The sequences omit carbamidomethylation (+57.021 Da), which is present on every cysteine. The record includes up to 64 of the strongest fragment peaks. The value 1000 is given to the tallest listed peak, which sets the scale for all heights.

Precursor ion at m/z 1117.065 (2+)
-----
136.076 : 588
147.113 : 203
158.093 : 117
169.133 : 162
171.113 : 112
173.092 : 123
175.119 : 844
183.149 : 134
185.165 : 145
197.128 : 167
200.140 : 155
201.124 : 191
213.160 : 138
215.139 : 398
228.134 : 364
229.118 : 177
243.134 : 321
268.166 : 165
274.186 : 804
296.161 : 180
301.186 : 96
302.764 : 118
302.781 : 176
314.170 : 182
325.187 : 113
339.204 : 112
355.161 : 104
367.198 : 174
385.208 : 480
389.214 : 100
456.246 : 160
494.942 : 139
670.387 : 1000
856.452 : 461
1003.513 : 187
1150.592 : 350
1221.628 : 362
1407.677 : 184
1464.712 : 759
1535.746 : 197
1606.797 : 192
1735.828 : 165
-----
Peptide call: EIAALEAAGGEAFFGEPALDVR [firm]
PTMs: none | Backbone bonds with an ion: 16 of 21
Assignments:
- y1-17, 158.093
- y1, 175.119
- internal LD-28, 201.124
- a2, 215.139
- internal LD, 229.118
- b2, 243.134
- y2, 274.186
- b3-18, 296.161
- b3, 314.170
- internal GEPA, 355.161
- b4-18, 367.198
- b4, 385.208
- y3, 389.214
- y6, 670.387
- y8, 856.452
- y9, 1003.513
- y10, 1150.592
- y11, 1221.628
- y13, 1407.677
- y14, 1464.712
- y15, 1535.746
- y16, 1606.797
- y17, 1735.828

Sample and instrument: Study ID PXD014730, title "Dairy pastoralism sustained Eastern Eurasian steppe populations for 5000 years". Conditions of this sample: organism: Homo sapiens (ancient); material: dental calculus; extract: demineralized, SP3 protein extraction. The digesting enzyme was trypsin. The peptides were measured on Q Exactive.